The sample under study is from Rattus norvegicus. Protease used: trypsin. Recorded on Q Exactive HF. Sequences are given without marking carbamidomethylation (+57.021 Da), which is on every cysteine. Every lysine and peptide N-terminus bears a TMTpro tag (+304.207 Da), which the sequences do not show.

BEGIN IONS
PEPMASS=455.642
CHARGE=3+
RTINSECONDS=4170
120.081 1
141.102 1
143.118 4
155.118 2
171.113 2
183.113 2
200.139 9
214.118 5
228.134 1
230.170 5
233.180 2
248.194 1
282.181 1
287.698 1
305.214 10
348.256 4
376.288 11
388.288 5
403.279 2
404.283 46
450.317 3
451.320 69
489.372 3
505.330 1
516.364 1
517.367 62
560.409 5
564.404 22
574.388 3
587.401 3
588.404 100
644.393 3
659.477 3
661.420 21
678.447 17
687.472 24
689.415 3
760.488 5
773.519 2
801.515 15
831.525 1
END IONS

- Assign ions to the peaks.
  - 143.118: int AV-28
- 171.113: int AV
- 200.139: int NL-28
- 214.118: int VN
- 228.134: int NL
- 305.214: tag ion
- 376.288: a1
- 404.283: b1
- 451.320: y1
- 489.372: a2
- 517.367: b2
- 560.409: a3
- 564.404: y2
- 588.404: b3
- 659.477: a4
- 661.420: y3-17
- 678.447: y3
- 687.472: b4
- 760.488: y4-17
- 773.519: a5
- 801.515: b5
- 831.525: y5-17

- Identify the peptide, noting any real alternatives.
  VIAVNLK
Estimated confidence: 99%